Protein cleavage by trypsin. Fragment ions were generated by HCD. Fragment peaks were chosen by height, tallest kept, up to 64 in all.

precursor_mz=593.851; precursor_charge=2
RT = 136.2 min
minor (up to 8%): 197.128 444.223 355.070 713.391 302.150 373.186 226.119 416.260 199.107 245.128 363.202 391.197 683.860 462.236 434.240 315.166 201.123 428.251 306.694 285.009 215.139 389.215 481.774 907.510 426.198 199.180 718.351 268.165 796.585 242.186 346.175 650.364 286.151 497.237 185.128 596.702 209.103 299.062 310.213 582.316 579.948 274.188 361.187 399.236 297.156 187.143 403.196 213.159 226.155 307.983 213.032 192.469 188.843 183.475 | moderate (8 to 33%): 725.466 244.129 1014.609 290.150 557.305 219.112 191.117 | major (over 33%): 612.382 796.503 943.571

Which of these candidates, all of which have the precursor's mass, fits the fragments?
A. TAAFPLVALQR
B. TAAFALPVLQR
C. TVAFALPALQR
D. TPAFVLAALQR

Answer: B
Matched fragment ions of the b and y series: 6 for A, 10 for B, 2 for C and 2 for D.

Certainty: very high
Identified fragments: 612.382 y5; 796.503 y7; 943.571 y8; 725.466 y6; 244.129 b3; 1014.609 y9; 290.150 internal AAF; 557.305 b6-H2O; 219.112 internal AF; 191.117 internal AF-CO; 197.128 internal PV; 444.223 b5-H2O; 373.186 b4-H2O; 226.119 b3-H2O; 416.260 y3; 363.202 a4; 391.197 b4; 462.236 b5; 434.240 a5; 306.694 y5++; 286.151 y2-NH3; 185.128 internal AL; 310.213 internal LPV; 361.187 internal AAFA; 399.236 y3-NH3; 213.159 internal VL